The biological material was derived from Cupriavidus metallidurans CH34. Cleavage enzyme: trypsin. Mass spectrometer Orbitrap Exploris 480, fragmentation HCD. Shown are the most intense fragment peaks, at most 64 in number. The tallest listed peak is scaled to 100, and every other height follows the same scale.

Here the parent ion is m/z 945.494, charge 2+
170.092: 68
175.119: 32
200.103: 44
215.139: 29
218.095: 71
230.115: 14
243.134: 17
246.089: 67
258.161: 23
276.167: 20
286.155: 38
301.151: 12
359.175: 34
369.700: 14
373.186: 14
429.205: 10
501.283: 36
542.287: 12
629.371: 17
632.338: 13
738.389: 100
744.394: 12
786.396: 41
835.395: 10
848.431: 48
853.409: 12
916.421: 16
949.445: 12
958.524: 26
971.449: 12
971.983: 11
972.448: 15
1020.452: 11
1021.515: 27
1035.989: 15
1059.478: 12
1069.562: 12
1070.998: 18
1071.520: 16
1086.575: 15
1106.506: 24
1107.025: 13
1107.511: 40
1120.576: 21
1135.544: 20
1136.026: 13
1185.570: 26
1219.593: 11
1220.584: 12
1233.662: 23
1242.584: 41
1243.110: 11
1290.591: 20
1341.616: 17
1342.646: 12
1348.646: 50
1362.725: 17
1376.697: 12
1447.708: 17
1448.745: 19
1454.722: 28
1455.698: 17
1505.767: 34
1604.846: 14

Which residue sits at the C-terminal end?
Arginine (R)

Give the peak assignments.
b7-18 786.396, b2 286.155, y14 1505.767, y1 175.119, y9 958.524, y11 1233.662, a2 258.161, y13 1448.745, y6 629.371, y10 1086.575, y15 1604.846, y7 744.394, y10-17 1069.562

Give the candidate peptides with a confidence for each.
{"VWVGSQFQTIDQAAIAR": 0.99}

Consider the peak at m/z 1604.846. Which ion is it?
m/z 1604.846 is identified as y15, representing the last 15 residues (VGSQFQTIDQAAIAR), charge 1+.

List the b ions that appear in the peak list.
b2.